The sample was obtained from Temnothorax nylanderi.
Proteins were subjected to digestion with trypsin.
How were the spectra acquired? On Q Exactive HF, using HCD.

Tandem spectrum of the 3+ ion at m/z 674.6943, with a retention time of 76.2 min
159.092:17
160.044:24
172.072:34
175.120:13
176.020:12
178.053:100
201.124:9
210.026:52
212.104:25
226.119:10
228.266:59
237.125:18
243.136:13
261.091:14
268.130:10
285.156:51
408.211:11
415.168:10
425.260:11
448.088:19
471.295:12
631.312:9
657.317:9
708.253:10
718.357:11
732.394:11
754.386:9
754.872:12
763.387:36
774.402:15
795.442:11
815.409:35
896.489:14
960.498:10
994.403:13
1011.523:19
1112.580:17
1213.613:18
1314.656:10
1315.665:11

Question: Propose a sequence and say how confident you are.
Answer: NGLLVPNTTTDTELQHIR (confidence 99%)

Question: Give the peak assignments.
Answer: 285.156 [b3]; 763.387 [y13(2+)]; 172.072 [b2]; 1011.523 [y8]; 1213.613 [y10]; 1112.580 [y9]; 896.489 [y7]; 175.120 [y1]; 754.872 [y13-NH3(2+)]; 795.442 [y6]; 425.260 [y3]; 1315.665 [y11 M+1]; 268.130 [b3-NH3]; 1314.656 [y11]; 754.386 [y13-H2O(2+)]